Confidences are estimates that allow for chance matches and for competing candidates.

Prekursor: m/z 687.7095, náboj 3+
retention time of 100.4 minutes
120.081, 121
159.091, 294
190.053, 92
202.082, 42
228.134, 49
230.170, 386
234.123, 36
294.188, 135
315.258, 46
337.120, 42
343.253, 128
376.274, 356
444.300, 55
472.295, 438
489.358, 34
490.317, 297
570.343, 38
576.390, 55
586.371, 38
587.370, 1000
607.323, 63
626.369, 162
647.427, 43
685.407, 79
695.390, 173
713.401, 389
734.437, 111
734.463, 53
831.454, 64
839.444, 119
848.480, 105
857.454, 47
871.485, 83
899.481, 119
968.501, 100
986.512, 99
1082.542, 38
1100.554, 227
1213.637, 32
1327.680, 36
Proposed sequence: [TMT6plex]-LEPGSWSNLNFPNK[TMT6plex]
Conf.: 99%
Chemical formula: C89[13C]8H147N21[15N]2O26 | Monoisotopic mass: 2060.1097 Da | Precursor mass error: -1.5 ppm | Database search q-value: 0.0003 | Source protein: Cysteine and histidine-rich domain-containing protein morgana (mora, Q9VCC0) | Position in protein: 292-305 | Protein's organism: Drosophila melanogaster | Neutral mass: 2060.107 Da
Fragment matches:
ion	m/z
y1	376.274
y2	490.317
y3	587.370
y3++	294.188
y4	734.437
y5	848.480
b1	343.253
b2	472.295
b4	626.369
b5	713.401
b6	899.481
b7	986.512
b8	1100.554
b9	1213.637
b10	1327.680
y3-NH3	570.343
y5-NH3	831.454
b5-H2O	695.390
b7-H2O	968.501
b8-H2O	1082.542
a1	315.258
a2	444.300
a5	685.407
a6	871.485
int. SN	202.082
int. NL	228.134
Imm-F	120.081
Imm-W	159.091
intact tag	230.170

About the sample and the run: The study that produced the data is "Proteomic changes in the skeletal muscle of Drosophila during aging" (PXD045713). Sample: Drosophila melanogaster. Recorded for this sample: run type: fraction series; strain: w1118; material: thorax (skeletal muscle), male; mixed conditions: age 1 week and 8 weeks; fraction: 4. The peptides result from digestion with trypsin. Instrument and fragmentation method: Orbitrap Fusion, HCD.